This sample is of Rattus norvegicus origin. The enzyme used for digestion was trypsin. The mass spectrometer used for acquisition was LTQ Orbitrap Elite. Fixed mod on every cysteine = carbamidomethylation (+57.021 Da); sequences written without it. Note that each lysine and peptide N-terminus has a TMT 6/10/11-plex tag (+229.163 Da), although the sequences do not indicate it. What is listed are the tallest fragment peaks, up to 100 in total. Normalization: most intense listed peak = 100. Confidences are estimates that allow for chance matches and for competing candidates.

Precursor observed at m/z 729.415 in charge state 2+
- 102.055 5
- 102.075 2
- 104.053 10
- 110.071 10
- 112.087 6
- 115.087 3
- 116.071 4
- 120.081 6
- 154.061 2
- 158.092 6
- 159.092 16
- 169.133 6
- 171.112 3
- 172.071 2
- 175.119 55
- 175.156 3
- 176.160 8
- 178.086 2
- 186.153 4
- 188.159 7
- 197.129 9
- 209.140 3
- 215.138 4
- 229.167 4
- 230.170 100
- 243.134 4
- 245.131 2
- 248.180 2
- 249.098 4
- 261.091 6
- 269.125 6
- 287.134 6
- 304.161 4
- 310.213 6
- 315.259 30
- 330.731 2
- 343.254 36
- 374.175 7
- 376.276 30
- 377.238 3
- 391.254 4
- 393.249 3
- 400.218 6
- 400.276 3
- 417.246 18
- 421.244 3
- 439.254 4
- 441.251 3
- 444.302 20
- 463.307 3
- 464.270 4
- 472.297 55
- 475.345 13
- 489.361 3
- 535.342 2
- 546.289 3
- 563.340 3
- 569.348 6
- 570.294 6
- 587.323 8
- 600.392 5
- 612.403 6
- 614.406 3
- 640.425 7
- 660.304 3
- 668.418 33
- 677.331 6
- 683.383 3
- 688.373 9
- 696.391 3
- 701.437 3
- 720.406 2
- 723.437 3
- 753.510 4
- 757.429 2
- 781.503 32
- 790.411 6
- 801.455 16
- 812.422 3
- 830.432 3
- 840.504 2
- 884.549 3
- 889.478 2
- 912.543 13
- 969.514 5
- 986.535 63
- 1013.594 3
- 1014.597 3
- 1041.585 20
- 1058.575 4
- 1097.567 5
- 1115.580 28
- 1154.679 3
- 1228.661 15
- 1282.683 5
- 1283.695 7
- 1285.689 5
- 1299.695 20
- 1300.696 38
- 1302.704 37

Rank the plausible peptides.
LEPVIMELER, probability 99%

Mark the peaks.
102.06: imm. E
104.05: imm. M
112.09: imm. R-NH3
158.09: y1-NH3
169.13: internal PV-CO
175.12: y1
197.13: internal PV
215.14: internal EL-CO
230.17: tag ion
243.13: internal EL
245.13: internal IM
261.09: internal ME
287.13: y2-NH3
304.16: y2
310.21: internal PVI
315.26: a1
343.25: b1
374.18: internal IME
400.22: y3-NH3
417.25: y3
439.25: internal EPVI
441.25: internal PVIM
444.30: a2
472.30: b2
546.29: y4
569.35: b3
570.29: internal PVIME
640.43: a4
660.30: y5-NH3
668.42: b4
677.33: y5
683.38: internal PVIMEL
720.41: p-H2O++
753.51: a5
781.50: b5
790.41: y6
884.55: a6
889.48: y7
912.54: b6
969.51: y8-NH3
986.54: y8
1013.59: a7
1014.60: a7 isotope
1041.59: b7
1097.57: y9-H2O
1115.58: y9
1154.68: b8

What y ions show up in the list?
y1, y2, y3, y4, y5, y6, y7, y8 and y9.

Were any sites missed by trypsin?
It has none.